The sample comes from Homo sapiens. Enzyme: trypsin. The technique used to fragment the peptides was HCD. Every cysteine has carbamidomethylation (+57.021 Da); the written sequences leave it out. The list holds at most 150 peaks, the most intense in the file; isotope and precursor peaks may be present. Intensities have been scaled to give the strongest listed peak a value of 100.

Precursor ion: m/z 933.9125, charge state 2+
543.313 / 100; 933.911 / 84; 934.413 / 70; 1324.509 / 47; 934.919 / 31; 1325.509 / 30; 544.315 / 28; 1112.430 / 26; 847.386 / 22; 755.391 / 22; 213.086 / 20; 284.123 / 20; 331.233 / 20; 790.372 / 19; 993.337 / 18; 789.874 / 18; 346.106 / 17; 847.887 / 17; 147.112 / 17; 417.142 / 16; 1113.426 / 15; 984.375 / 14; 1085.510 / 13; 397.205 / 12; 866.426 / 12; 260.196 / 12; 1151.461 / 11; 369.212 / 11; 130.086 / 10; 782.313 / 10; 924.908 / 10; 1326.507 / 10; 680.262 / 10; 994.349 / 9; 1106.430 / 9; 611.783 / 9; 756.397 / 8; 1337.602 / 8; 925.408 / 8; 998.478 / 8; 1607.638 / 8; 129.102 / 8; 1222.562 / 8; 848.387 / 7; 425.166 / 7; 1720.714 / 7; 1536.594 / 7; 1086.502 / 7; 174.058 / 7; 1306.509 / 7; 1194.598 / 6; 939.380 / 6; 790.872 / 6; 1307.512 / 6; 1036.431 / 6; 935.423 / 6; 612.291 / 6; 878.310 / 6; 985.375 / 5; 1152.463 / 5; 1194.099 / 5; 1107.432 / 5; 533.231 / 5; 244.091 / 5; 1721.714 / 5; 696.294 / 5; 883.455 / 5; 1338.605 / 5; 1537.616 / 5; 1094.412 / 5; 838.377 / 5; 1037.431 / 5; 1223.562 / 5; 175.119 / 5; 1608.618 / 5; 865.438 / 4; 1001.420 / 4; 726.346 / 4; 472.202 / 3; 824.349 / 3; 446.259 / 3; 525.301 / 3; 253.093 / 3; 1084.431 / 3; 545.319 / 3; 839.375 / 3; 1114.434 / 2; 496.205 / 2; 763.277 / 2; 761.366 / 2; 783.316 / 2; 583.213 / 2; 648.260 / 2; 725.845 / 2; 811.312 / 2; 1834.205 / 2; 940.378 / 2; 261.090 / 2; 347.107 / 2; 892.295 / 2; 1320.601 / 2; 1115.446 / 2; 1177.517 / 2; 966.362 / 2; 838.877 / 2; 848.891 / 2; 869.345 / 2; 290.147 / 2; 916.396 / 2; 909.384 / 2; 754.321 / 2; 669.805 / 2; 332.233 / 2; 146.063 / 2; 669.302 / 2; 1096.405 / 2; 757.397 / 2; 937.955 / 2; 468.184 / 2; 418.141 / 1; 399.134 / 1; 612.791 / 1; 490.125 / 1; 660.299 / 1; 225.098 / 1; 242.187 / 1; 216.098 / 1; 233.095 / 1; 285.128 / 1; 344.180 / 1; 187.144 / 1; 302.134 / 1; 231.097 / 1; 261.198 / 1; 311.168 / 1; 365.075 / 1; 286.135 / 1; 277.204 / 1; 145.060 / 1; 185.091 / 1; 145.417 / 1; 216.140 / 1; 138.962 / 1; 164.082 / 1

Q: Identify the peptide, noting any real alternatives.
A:
#1 (+43.01)-MNGALDHSDQPDPDAIK - 0.90

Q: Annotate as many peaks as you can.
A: 147.11 -> y1 | 260.20 -> y2 | 331.23 -> y3 | 446.26 -> y4 | 543.31 -> y5 | 755.39 -> y7 | 883.46 -> y8 | 998.48 -> y9 | 1085.51 -> y10 | 1222.56 -> y11 | 611.78 -> y11++ | 1337.60 -> y12 | 669.30 -> y12++ | 725.85 -> y13++ | 761.37 -> y14++ | 789.87 -> y15++ | 782.31 -> b7 | 869.35 -> b8 | 984.38 -> b9 | 1112.43 -> b10 | 1324.51 -> b12 | 1536.59 -> b14 | 1607.64 -> b15 | 1720.71 -> b16 | 129.10 -> y1-H2O | 130.09 -> y1-NH3 | 242.19 -> y2-H2O | 525.30 -> y5-H2O | 865.44 -> y8-H2O | 866.43 -> y8-NH3 | 660.30 -> y12-H2O++ | 838.38 -> y16-NH3++ | 966.36 -> b9-H2O | 1094.41 -> b10-H2O | 1306.51 -> b12-H2O | 924.91 -> parent-H2O++ | 933.91 -> parent++ | 185.09 -> internal PD-CO | 213.09 -> internal PD | 216.10 -> internal DQ-CO | 225.10 -> internal HS | 244.09 -> internal DQ | 253.09 -> internal DH | 284.12 -> internal PDA | 397.21 -> internal PDAI | 425.17 -> internal PDPD | 468.18 -> internal HSDQ | 496.21 -> internal PDPDA | 261.20 -> y2 M+1 | 285.13 -> internal PDA M+1 | 332.23 -> y3 M+1 | 544.32 -> y5 M+1 | 545.32 -> y5 M+2 | 612.29 -> y11++ M+1 | 612.79 -> y11++ M+2 | 669.81 -> y12++ M+1 | 756.40 -> y7 M+1 | 757.40 -> y7 M+2 | 783.32 -> b7 M+1 | 790.37 -> y15++ M+1 | 790.87 -> y15++ M+2 | 838.88 -> y16-NH3++ M+1 | 839.38 -> y16-NH3++ M+2 | 925.41 -> parent-H2O++ M+1 | 934.41 -> parent++ M+1 | 934.92 -> parent++ M+2 | 935.42 -> parent++ M+3 | 985.38 -> b9 M+1 | 1113.43 -> b10 M+1 | 1114.43 -> b10 M+2 | 1115.45 -> b10 M+3 | 1223.56 -> y11 M+1 | 1307.51 -> b12-H2O M+1 | 1325.51 -> b12 M+1 | 1326.51 -> b12 M+2 | 1338.61 -> y12 M+1 | 1721.71 -> b16 M+1

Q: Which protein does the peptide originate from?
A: CUGBP Elav-like family member 2 (CELF2, O95319), residues 25 to 41.

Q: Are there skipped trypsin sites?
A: It has none.

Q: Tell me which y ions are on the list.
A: y1, y2, y3, y4, y5, y7, y8, y9, y10, y11, y12, y13, y14 and y15.